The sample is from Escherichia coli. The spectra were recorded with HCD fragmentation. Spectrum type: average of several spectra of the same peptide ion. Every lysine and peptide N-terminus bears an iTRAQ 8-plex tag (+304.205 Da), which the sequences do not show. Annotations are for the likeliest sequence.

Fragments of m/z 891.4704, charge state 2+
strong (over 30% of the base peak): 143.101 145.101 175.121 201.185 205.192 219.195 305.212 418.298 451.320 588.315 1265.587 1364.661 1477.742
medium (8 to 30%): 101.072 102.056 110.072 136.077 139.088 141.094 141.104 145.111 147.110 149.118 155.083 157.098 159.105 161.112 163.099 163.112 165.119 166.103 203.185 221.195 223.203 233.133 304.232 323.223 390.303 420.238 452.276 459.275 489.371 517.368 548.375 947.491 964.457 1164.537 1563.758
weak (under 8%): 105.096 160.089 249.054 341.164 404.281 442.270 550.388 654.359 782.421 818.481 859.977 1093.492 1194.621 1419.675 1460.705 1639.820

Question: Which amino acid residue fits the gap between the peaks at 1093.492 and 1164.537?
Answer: The spacing comes out at 71.045. That corresponds to alanine (A), residue mass 71.037.

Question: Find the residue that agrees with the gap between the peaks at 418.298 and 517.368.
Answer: Delta = 99.070; match: valine (V) (residue mass 99.068).

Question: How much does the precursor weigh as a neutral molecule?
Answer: The neutral mass is 1780.926 Da, from (m/z − 1.00728) × 2.

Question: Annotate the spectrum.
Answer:
102.056  imm(E)
175.121  y1
305.212  cleaved tag
390.303  a1
418.298  b1
459.275  y4
489.371  a2
517.368  b2
588.315  y5
818.481  b5
964.457  y8
1093.492  y9
1164.537  y10
1194.621  b8
1265.587  y11
1364.661  y12

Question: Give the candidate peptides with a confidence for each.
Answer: LVTAENFDENAVR
Confidence in the match: almost certain

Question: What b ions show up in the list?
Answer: b1, b2, b5 and b8.